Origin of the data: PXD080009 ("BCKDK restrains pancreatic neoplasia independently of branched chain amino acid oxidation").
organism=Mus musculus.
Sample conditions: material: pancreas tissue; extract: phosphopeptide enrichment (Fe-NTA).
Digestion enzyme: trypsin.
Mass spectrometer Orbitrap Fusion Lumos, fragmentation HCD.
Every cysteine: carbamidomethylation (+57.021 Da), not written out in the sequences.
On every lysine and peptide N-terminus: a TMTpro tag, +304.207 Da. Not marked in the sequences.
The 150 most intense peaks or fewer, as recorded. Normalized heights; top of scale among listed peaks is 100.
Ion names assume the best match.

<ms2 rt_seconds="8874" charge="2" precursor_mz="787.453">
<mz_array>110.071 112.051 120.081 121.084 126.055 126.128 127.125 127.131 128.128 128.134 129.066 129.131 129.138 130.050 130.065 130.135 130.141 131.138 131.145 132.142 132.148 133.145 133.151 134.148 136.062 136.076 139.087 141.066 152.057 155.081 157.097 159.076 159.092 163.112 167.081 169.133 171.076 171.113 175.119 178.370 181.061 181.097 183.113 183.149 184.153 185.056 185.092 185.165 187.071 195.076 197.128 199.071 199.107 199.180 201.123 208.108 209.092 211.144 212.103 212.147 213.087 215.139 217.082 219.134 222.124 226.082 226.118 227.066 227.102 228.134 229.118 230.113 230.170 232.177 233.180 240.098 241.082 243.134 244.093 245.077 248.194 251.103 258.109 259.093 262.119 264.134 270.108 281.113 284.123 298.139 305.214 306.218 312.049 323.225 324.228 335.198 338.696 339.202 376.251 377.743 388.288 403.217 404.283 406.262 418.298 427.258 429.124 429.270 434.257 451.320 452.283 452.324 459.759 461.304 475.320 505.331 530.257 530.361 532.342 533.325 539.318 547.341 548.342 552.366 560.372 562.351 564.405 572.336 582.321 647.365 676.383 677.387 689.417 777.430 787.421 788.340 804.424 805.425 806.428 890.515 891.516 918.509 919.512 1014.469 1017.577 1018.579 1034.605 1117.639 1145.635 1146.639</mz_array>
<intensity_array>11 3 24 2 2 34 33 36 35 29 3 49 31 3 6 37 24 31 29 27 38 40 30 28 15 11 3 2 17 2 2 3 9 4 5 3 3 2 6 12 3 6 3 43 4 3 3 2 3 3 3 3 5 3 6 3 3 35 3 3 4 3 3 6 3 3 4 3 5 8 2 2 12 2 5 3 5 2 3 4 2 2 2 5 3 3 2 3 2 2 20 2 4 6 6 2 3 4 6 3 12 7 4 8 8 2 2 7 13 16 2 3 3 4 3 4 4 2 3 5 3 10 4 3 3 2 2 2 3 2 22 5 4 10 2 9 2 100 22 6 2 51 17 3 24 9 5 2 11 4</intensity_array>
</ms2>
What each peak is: 219.134 (y2) | 429.270 (y4) | 434.257 (b1) | 547.341 (b2) | 676.383 (b3) | 805.425 (b4) | 918.509 (b5) | 1017.577 (b6) | 1145.635 (b7) | 201.123 (y2-H2O) | 539.318 (y5-H2O) | 406.262 (a1) | 777.430 (a4) | 890.515 (a5) | 1117.639 (a7) | 324.228 (int. PII) | 339.202 (int. QPI) | 452.283 (int. QPII) | 305.214 (tag ion) | 126.128 (reporter ion) | 127.125 (reporter ion) | 127.131 (reporter ion) | 128.128 (reporter ion) | 128.134 (reporter ion) | 129.131 (reporter ion) | 129.138 (reporter ion) | 130.135 (reporter ion) | 130.141 (reporter ion) | 131.138 (reporter ion) | 131.145 (reporter ion) | 132.142 (reporter ion) | 132.148 (reporter ion) | 133.145 (reporter ion) | 133.151 (reporter ion) | 134.148 (reporter ion) | 306.218 (tag ion 13C) | 548.342 (b2 13C) | 677.387 (b3 13C) | 806.428 (b4 13C) | 891.516 (a5 13C) | 919.512 (b5 13C) | 1018.579 (b6 13C) | 1146.639 (b7 13C)
Call: ELEEIVQPIIS
Certainty: firm, 99%
Not ruled out: none found
Formula: C65[13C]7H121N13[15N]2O23
Matched intensity: 63%
From protein: Endoplasmic reticulum chaperone BiP (Hspa5, P20029)
Measured neutral mass: 1572.891 Da